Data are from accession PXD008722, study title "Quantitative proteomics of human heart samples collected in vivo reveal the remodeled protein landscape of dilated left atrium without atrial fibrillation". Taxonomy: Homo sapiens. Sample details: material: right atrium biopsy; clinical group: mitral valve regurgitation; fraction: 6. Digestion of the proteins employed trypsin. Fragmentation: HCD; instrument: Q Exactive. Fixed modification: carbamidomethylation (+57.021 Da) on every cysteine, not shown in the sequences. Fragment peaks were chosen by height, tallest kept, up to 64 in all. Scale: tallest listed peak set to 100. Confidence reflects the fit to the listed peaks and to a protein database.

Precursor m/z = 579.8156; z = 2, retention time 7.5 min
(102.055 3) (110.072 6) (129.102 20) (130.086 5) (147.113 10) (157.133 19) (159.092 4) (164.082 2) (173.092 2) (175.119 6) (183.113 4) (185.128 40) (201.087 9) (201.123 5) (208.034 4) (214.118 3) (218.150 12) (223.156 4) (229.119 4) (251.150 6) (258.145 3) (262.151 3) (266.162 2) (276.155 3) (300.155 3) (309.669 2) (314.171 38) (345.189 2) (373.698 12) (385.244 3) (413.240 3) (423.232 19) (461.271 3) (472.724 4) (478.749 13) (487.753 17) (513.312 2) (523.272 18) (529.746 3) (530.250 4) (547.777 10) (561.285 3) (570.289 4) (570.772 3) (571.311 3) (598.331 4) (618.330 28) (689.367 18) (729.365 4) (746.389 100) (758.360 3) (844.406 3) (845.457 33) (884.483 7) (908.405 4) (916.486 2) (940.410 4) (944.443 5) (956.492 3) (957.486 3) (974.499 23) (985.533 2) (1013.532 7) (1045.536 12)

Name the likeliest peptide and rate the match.
IAEVGAGGNKSR
Certainty: high, 99%

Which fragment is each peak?
mz,ion
175.119,y1
262.151,y2
618.330,y6
309.669,y6 2+
689.367,y7
345.189,y7 2+
746.389,y8
373.698,y8 2+
845.457,y9
423.232,y9 2+
974.499,y10
487.753,y10 2+
1045.536,y11
523.272,y11 2+
185.128,b2
314.171,b3
413.240,b4
729.365,y8-NH3
956.492,y10-H2O
478.749,y10-H2O 2+
157.133,a2
385.244,a4
173.092,int(AE-CO)
201.087,int(AE)
201.123,int(EV-CO)
229.119,int(EV)
300.155,int(AEV)
102.055,imm(E)